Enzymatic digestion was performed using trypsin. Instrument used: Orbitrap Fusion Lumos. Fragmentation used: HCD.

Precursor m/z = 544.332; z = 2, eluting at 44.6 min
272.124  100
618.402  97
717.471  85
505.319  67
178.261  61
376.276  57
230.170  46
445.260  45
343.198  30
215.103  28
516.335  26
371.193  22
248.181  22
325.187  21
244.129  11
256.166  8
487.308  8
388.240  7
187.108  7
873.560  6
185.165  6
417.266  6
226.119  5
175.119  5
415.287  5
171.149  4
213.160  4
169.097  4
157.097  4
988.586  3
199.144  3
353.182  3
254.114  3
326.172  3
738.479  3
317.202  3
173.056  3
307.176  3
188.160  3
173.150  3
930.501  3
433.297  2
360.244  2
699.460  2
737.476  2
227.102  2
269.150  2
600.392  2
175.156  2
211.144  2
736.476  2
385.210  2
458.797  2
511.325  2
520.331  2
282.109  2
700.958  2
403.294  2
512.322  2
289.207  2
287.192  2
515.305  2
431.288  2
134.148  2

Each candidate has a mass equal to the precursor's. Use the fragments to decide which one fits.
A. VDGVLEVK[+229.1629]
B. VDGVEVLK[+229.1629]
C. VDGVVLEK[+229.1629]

Option: C; peptide: VDGVVLEK[+229.1629].

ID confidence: 0.99
Assignments:
m/z 272.124: b3
m/z 618.402: y3
m/z 717.471: y4
m/z 505.319: y2
m/z 376.276: y1
m/z 230.170: whole tag
m/z 343.198: a4
m/z 215.103: b2
m/z 371.193: b4
m/z 244.129: a3
m/z 256.166: GVV internal
m/z 487.308: y2-H2O
m/z 187.108: a2
m/z 873.560: y6
m/z 185.165: VL-CO internal
m/z 171.149: VV-CO internal
m/z 213.160: VL internal
m/z 157.097: GV internal
m/z 988.586: y7
m/z 199.144: VV internal
m/z 353.182: b4-H2O
m/z 254.114: b3-H2O
m/z 173.056: DG internal
m/z 699.460: y4-H2O
m/z 600.392: y3-H2O